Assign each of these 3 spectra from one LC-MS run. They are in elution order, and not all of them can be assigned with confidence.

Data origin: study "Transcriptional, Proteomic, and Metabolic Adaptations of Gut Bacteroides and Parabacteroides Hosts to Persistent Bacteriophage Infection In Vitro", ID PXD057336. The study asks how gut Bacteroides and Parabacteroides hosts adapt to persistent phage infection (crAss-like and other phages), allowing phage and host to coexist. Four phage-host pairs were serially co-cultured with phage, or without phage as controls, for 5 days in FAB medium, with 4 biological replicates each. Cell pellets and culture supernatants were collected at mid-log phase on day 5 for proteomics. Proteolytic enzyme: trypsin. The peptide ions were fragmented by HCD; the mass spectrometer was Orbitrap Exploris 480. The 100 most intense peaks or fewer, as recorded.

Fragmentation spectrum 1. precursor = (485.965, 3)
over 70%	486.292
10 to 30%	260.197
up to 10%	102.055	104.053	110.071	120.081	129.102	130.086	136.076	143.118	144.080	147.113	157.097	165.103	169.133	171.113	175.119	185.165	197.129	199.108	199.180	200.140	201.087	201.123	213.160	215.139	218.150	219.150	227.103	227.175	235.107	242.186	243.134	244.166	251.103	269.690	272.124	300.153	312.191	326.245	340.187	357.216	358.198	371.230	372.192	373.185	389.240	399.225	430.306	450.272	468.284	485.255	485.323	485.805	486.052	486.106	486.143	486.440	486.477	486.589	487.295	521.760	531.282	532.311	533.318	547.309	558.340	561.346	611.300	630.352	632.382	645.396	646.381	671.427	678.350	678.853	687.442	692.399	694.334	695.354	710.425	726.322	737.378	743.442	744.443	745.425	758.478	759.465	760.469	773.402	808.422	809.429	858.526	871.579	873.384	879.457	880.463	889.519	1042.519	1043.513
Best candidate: unidentified
A peptide near this m/z would explain some peaks: VAELYAAFEKDAK [z=3] - y1 147.11, b2 171.11, y2 218.15, b3 300.15, y6 737.38, y7 808.42, y8 879.46, y9 1042.52

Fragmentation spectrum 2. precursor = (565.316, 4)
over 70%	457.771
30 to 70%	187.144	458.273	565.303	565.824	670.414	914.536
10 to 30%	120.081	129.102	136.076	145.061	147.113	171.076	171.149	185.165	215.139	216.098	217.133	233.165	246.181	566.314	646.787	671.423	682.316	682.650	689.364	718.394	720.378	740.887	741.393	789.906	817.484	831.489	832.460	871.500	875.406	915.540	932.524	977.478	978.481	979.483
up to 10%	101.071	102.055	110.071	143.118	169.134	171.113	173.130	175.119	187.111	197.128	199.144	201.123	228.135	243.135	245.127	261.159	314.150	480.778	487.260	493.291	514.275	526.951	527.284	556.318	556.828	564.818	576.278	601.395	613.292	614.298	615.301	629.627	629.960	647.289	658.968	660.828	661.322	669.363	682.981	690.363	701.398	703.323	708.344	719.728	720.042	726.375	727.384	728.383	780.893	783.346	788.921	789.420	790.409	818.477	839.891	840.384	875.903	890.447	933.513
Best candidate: no peptide assigned

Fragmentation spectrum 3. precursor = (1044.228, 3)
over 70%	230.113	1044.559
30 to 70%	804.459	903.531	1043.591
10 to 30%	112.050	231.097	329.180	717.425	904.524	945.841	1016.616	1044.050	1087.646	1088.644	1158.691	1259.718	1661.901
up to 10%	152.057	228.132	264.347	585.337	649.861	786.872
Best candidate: VQTATPTQTTAIGSLSGQETAAIVSAISAVTR (prob. 0.90)
PTMs: none; Calculated mass: 3129.6517 Da
Peaks accounted for:
  228.13 b2
  230.11 internal QT
  231.10 internal ET
  329.18 b3
  717.43 y7
  804.46 y8
  903.53 y9
  1016.62 y10
  1087.65 y11
  1088.64 y11 isotope
  1158.69 y12
  1259.72 y13